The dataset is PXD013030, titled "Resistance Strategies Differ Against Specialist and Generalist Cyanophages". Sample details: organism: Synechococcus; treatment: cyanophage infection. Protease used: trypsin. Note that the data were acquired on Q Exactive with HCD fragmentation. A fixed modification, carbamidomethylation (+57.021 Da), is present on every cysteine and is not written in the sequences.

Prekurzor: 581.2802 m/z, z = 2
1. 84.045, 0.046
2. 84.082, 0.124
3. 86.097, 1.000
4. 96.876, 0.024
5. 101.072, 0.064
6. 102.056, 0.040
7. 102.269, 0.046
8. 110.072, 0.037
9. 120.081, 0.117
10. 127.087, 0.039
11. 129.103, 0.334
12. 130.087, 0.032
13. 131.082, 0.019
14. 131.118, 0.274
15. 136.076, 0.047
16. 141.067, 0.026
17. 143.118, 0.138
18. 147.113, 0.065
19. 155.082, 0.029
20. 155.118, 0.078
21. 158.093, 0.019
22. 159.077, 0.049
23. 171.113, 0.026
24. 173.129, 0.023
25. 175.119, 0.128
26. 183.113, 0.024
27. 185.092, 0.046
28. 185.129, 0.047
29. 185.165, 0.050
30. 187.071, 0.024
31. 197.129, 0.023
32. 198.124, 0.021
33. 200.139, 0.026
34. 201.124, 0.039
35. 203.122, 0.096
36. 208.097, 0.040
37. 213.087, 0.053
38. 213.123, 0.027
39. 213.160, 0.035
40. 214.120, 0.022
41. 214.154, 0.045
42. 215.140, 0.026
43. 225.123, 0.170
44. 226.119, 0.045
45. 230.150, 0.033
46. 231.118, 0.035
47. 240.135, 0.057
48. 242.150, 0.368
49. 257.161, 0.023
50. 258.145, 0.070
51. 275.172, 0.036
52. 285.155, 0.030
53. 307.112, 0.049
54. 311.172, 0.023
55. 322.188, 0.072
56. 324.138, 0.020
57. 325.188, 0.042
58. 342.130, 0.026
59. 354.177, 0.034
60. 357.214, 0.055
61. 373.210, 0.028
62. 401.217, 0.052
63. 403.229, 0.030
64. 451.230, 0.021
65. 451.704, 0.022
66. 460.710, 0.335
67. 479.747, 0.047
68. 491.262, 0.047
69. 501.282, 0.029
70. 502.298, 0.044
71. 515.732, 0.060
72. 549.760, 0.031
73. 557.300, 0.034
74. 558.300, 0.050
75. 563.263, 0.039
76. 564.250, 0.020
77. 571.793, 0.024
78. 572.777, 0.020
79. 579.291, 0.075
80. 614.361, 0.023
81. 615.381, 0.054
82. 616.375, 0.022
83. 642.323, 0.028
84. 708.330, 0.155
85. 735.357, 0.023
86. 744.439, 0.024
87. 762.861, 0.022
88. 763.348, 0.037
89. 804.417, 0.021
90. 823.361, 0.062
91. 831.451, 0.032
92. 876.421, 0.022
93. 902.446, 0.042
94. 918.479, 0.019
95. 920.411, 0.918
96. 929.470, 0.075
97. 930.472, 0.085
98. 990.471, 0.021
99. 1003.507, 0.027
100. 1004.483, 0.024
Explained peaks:
mz,ion
175.12,y1 +R
322.19,y2 +F
451.23,y3 +E
579.29,y5 +GA
708.33,y6 +E
823.36,y7 +D
920.41,y8 +P
460.71,y8(2+)
242.15,b2 +IQ
158.09,y1-NH3
451.70,y8-H2O(2+)
515.73,y9-H2O(2+)
225.12,b2-NH3
214.15,a2
159.08,internal-EG-CO
185.09,internal-PD-CO
187.07,internal-EG
198.12,internal-QP-CO
213.09,internal-PD
226.12,internal-QP
342.13,internal-PDE
84.05,imm E-H2O
86.10,imm L/I
101.07,imm Q
102.06,imm E
120.08,imm F
Best match: IQPDEGAEFR - 99%
Mods: none; Chemical formula: C50H76N14O18; Precursor error: -0.3 ppm; Backbone bonds with an ion: 7 of 9; Observed mass: 1160.546 Da; Stretches of unproven order: I1-Q2, G6-A7